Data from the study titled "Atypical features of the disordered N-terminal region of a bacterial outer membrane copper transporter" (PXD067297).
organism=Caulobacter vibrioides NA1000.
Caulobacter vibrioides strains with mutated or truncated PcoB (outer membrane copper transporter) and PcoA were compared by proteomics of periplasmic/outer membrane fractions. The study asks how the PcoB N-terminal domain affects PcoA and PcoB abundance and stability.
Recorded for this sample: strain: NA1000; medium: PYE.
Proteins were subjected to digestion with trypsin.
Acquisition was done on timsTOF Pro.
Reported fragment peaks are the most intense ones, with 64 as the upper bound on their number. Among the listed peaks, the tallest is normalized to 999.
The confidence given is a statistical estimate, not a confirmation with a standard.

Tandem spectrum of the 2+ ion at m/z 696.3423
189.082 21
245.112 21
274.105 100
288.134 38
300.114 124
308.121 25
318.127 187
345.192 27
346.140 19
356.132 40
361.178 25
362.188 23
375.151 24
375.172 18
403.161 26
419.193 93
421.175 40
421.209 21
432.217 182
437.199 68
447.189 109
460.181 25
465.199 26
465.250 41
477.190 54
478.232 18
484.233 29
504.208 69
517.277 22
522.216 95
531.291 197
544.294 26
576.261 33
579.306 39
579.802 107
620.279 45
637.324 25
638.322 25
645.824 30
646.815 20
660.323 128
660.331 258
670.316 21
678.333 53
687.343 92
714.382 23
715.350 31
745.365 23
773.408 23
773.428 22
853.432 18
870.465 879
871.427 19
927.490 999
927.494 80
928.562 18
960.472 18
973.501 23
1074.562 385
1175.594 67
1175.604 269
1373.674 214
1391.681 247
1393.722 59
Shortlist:
1. TDTFGPIEVAADR (very high, 99%)
Mods: none; Formula: C60H94N16O22; Precursor mass error: -2.0 ppm; From protein: Fumarate hydratase class II (fumC, Q9A6I5); Position in protein: 8-20; Measured neutral mass: 1390.670 Da; Cleavage: one end was not made by the enzyme; Order taken from the database: A11-R13
Fragment assignments:
189.082 21 ?
245.112 21 ?
274.105 100 ?
288.134 38 ?
300.114 124 b3-H2O
308.121 25 ?
318.127 187 b3
345.192 27 ?
346.140 19 ?
356.132 40 ?
361.178 25 y3
362.188 23 ?
375.151 24 ?
375.172 18 ?
403.161 26 ?
419.193 93 ?
421.175 40 ?
421.209 21 ?
432.217 182 y4
437.199 68 a4
447.189 109 b4-H2O
460.181 25 ?
465.199 26 b4
465.250 41 ?
477.190 54 ?
478.232 18 ?
484.233 29 ?
504.208 69 b5-H2O
517.277 22 ?
522.216 95 b5
531.291 197 y5
544.294 26 ?
576.261 33 ?
579.306 39 y11-H2O^2
579.802 107 y11-NH3^2
620.279 45 ?
637.324 25 ?
638.322 25 ?
645.824 30 y12^2
646.815 20 ?
660.323 128 ?
660.331 258 y6
670.316 21 ?
678.333 53 ?
687.343 92 prec-H2O^2
714.382 23 ?
715.350 31 ?
745.365 23 ?
773.408 23 y7
773.428 22 ?
853.432 18 y8-NH3
870.465 879 y8
871.427 19 ?
927.490 999 y9
927.494 80 ?
928.562 18 ?
960.472 18 b9
973.501 23 ?
1074.562 385 y10
1175.594 67 ?
1175.604 269 y11
1373.674 214 ?
1391.681 247 prec
1393.722 59 ?